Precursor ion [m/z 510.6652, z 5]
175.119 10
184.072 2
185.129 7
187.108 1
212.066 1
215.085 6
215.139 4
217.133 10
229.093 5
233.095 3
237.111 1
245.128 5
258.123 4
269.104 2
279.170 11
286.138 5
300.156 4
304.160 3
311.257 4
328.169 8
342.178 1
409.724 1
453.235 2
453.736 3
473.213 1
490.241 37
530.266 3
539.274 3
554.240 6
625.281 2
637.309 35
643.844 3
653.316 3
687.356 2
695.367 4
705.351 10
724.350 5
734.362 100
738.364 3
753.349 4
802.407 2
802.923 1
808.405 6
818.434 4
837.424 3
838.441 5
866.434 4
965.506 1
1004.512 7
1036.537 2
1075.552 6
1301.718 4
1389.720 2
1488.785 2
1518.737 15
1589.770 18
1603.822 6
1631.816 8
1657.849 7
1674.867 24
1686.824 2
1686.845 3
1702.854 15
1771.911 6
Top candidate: IADVMHAVLGTHKEEAIPFWER
Confidence in the match: 0.99
Chemical formula: C116H177N31O32S
Bond coverage: 12 of 21
From protein: Importin-5 (NEMVEDRAFT_v1g235624, A7SKV7)
Cleavage: one end was not made by the enzyme
Order not shown by the fragments: I1-A2, V4-M5, H6-A7, L9-E15
Peak identities: 175.119 (y(1) +R) | 304.160 (y(2) +E) | 490.241 (y(3) +W) | 637.309 (y(4) +F) | 734.362 (y(5) +P) | 185.129 (b(2) +IA) | 300.156 (b(3) +D) | 530.266 (b(5) +VM) | 738.364 (b(7) +HA) | 837.424 (b(8) +V) | 1631.816 (b(15)) | 1702.854 (b(16) +A) | 687.356 (b(19)^3 +IPF) | 473.213 (y(3)-17) | 237.111 (y(3)-17^2) | 1603.822 (a(15)) | 1674.867 (a(16)) | 217.133 (int. PF-28) | 245.128 (int. PF) | 269.104 (int. MH) | 286.138 (int. ADV)

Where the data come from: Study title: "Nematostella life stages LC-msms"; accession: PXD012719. Sample: Nematostella vectensis. Digestion: trypsin. MS/MS acquired on Q Exactive. These are deconvoluted peaks, so an ion of higher charge, the precursor included, can appear at its 1+ m/z.